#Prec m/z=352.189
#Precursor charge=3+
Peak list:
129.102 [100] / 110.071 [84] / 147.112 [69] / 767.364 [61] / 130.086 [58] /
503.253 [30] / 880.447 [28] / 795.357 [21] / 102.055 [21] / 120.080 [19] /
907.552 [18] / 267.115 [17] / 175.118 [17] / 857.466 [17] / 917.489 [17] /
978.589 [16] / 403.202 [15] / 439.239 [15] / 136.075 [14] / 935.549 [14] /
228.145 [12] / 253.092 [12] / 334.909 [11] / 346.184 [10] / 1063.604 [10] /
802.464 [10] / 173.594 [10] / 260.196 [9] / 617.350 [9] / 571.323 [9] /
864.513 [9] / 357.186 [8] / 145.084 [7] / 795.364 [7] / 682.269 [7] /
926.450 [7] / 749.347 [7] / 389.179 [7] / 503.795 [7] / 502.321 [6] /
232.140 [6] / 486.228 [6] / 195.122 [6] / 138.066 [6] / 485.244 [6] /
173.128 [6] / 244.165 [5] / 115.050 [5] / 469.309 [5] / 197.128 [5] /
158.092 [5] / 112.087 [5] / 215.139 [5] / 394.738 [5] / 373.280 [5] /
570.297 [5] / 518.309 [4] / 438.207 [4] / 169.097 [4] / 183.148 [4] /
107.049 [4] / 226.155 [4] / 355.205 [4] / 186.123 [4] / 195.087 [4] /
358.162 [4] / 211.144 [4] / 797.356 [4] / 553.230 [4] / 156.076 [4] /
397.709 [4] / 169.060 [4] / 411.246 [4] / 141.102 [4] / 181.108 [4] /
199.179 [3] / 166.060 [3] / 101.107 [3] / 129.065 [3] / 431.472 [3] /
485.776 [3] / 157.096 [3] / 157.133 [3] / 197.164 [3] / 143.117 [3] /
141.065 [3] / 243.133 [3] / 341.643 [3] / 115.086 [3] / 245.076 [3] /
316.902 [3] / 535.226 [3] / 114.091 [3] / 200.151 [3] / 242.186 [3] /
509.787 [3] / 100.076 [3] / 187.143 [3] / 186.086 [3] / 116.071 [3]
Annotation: 147.112 is y1 +K, 260.196 is y2 +I, 373.280 is y3 +I, 187.143 is y3 2+, 502.321 is y4 +E, 617.350 is y5 +D, 802.464 is y7 +GK, 917.489 is y8 +D, 253.092 is b2 +HD, 438.207 is b4 +GK, 553.230 is b5 +D, 682.269 is b6 +E, 341.643 is b6 2+, 795.364 is b7 +I, 129.102 is y1-H2O, 130.086 is y1-NH3, 242.186 is y2-H2O, 535.226 is b5-H2O, 389.179 is b7-H2O 2+, 767.364 is a7, 346.184 is p-H2O 3+, 358.162 is int(DEI), 101.107 is Imm-K, 102.055 is Imm-E, 110.071 is Imm-H
Interpretation: HDGKDEIIK
Certainty: very strong
Modified residues: none
Cleavages seen: 7 of 8
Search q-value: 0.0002
Organism: Homo sapiens
Residues the ladder does not order: G3-K4

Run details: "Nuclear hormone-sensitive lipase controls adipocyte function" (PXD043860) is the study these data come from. Taxon: Homo sapiens. Protein cleavage by trypsin. MS instrument: Q Exactive. Note that fragments of known charge are reported as if singly charged.